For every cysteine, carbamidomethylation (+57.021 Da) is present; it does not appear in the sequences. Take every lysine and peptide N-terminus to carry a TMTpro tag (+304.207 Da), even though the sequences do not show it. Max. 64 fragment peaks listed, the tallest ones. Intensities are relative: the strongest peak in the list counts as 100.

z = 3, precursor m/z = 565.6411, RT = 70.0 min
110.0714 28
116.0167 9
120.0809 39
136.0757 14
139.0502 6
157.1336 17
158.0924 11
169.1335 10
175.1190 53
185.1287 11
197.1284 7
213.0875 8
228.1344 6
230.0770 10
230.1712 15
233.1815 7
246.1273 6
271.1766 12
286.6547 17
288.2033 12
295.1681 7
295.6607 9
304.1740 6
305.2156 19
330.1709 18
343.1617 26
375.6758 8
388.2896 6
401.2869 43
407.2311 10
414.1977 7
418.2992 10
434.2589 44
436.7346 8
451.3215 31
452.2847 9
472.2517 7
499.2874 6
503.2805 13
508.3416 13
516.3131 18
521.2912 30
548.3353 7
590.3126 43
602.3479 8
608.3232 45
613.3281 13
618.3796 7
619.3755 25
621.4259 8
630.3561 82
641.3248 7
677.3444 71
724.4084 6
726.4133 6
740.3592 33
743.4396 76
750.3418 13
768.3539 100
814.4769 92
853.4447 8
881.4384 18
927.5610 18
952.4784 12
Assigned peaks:
157.1336 internal LA-CO
158.0924 y_1-NH3
175.1190 y_1
185.1287 internal LA
228.1344 internal LN
230.0770 internal ND
271.1766 y_2-NH3
288.2033 y_2
305.2156 intact tag
343.1617 internal LND
401.2869 y_3
414.1977 internal ALND
434.2589 b_1
499.2874 y_4-NH3
503.2805 b_2-H2O
516.3131 y_4
521.2912 b_2
590.3126 b_3-H2O
608.3232 b_3
613.3281 y_5-NH3
630.3561 y_5
726.4133 y_6-NH3
740.3592 a_4
743.4396 y_6
750.3418 b_4-H2O
768.3539 b_4
814.4769 y_7
853.4447 a_5
881.4384 b_5
927.5610 y_8
952.4784 b_6
Candidate sequences:
1. ESSCLALNDLLR, secure, 99%
Modified residues: only the fixed ones | Elemental formula: C65[13C]7H124N18[15N]2O24S | Calculated mass: 1693.8994 Da | Protein match: Proteasome adapter and scaffold protein ECM29 (ECPAS, Q5VYK3) | Residues: 1180-1191 | Taxon: Homo sapiens | Precursor neutral mass: 1693.901 Da | Order not fixed by the main ion series: none

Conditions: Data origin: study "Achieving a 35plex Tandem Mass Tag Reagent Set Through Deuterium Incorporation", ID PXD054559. Sample origin: Homo sapiens. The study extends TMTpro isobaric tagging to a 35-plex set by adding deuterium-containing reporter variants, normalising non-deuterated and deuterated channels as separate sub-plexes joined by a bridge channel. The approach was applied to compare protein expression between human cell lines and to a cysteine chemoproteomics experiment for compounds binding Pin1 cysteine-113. The sample: material: cells. Digest: trypsin. Fragmentation used: HCD.